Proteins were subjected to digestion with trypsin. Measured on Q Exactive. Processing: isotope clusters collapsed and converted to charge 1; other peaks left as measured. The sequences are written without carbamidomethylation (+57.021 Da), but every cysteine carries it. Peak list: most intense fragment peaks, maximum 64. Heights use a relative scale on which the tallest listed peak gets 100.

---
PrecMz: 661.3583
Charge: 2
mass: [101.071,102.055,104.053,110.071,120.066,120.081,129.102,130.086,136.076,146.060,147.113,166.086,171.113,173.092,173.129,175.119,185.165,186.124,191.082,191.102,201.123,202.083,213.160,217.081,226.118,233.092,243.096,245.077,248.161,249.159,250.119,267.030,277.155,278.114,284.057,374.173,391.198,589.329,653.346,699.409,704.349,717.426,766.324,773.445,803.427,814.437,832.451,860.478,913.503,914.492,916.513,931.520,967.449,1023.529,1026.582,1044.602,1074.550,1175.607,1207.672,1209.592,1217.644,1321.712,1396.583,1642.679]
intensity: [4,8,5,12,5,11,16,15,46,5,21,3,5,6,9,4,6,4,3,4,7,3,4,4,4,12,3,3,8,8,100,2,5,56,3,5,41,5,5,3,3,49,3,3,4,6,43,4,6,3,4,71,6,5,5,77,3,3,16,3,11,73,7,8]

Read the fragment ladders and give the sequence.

From precursor m/z 661.3583 and charge 2+, the neutral mass comes to 1320.702 Da.

y-ion ladder, read starting at the C-terminus, from H2O plus a proton (19.018):
y1 147.113: +128.095 = K
y2 248.161: +101.048 = T
y? 717.426: +469.265 = a stretch that the mass alone does not identify
y? 832.451: +115.025 = D
y? 931.520: +99.069 = V
y? 1044.602: +113.082 = L/I
y? 1207.672: +163.070 = Y
Taking the last y ion from MH+ leaves 114.04 = N

b ions in order from the N-terminus, measured from a proton (1.007):
b2 278.114: +277.107 = a gap consistent with N + Y
b3 391.198: +113.084 = L/I
b? 1074.550: +683.352 = a stretch that the mass alone does not identify
b? 1175.607: +101.057 = T
How far from the last b ion to MH+ minus water? 128.09 = K

That gives NYLVD[gap 469.265]TK; these steps do not settle the rest. Leu and Ile weigh the same, so both are written L.

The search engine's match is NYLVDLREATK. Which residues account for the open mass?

LREA weighs 469.265, for the gap of 469.265.
Whole peptide: calculated 1320.704 Da, measured 1320.702.

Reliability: 99%
Annotated peaks: immonium E at 102.06, y1-H2O at 129.10, y1-NH3 at 130.09, immonium Y at 136.08, y1 at 147.11, int. AT at 173.09, int. LV-CO at 185.17, int. LV at 213.16, y2 at 248.16, int. YL-CO at 249.16, a2 at 250.12, int. YL at 277.16, b2 at 278.11, b3-NH3 at 374.17, b3 at 391.20, y6-H2O at 699.41, y6 at 717.43, y7-H2O at 814.44, y7 at 832.45, y8-H2O at 913.50, y8-NH3 at 914.49, y8 at 931.52, y9 at 1044.60, b9 at 1074.55, b10 at 1175.61, y10 at 1207.67, parent at 1321.71